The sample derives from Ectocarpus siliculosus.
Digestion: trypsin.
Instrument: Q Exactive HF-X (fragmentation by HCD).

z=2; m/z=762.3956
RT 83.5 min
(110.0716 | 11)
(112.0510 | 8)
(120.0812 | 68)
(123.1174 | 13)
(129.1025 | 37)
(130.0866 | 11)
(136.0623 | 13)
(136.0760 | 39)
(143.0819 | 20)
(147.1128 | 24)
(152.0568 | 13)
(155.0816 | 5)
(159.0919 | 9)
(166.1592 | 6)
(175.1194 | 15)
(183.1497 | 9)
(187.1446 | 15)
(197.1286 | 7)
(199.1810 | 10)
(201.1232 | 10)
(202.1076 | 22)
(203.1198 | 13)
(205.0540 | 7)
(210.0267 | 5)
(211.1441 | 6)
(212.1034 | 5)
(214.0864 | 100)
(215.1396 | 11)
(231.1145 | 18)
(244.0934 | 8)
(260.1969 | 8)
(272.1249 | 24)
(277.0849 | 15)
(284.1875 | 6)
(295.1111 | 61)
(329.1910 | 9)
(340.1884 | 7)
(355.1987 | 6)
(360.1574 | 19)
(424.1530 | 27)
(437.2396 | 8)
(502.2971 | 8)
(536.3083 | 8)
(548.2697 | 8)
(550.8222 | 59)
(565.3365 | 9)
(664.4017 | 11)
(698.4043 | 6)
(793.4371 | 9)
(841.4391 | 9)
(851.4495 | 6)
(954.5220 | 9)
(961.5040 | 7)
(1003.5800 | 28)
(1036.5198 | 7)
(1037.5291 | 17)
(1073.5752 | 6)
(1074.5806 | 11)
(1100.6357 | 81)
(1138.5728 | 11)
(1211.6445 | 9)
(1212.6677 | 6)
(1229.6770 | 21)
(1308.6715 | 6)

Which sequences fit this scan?
FM(+15.99)EPPLEVFSALK
Confidence: 99%

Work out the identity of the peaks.
y10 1100.6357
imm. F 120.0812
b2 295.1111
y10^2 550.8222
y1-18 129.1025
y9 1003.5800
b3 424.1530
y1 147.1128
y11 1229.6770
b3-64 360.1574
b2-64 231.1145
int. M(+15.99)E 277.0849
y1-17 130.0866
y6 664.4017
int. PL-28 183.1497
y5 565.3365
y7 793.4371
y2 260.1969
y9^2 502.2971
int. EPPL 437.2396
int. PPLEV 536.3083
int. PLE 340.1884
int. PL 211.1441